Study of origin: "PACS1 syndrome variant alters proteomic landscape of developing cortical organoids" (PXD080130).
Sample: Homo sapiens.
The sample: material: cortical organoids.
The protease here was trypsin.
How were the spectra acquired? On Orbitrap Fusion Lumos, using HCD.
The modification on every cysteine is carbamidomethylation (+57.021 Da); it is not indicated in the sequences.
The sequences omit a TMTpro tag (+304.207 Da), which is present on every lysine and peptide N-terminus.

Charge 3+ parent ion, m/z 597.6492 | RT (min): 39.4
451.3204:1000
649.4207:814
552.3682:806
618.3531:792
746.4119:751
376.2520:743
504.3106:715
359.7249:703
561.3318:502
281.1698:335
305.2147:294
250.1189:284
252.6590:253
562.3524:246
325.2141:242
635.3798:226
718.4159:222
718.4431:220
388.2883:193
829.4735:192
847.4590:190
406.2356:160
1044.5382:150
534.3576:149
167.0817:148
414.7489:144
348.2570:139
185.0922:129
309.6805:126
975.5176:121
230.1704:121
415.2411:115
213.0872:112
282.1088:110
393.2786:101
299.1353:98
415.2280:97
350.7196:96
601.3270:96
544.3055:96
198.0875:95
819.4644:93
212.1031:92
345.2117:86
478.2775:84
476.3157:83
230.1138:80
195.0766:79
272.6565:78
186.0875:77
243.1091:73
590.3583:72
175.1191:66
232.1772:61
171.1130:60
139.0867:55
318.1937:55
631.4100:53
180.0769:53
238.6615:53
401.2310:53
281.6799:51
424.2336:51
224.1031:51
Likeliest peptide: AQGGQTQS[Phospho]PTK [secure]
Modified residues: phosphorylation on S8; Chemical formula: C60[13C]14H126N17[15N]4O27P; Matched intensity: 68%; Species: Homo sapiens; Neutral mass: 1789.926 Da; Stretches of unproven order: none
Labelled peaks:
m/z 451.3204: y1
m/z 552.3682: y2
m/z 649.4207: y3
m/z 325.2141: y3++
m/z 376.2520: b1
m/z 504.3106: b2
m/z 561.3318: b3
m/z 618.3531: b4
m/z 746.4119: b5
m/z 847.4590: b6
m/z 975.5176: b7
m/z 534.3576: y2-H2O
m/z 631.4100: y3-H2O
m/z 718.4431: y4-H3PO4
m/z 359.7249: y4-H3PO4++
m/z 544.3055: b3-NH3
m/z 601.3270: b4-NH3
m/z 1044.5382: b8-H3PO4
m/z 348.2570: a1
m/z 476.3157: a2
m/z 590.3583: a4
m/z 718.4159: a5
m/z 819.4644: a6
m/z 186.0875: internal QG
m/z 212.1031: internal QT-H2O
m/z 230.1138: internal QT
m/z 243.1091: internal QGG
m/z 305.2147: tag ion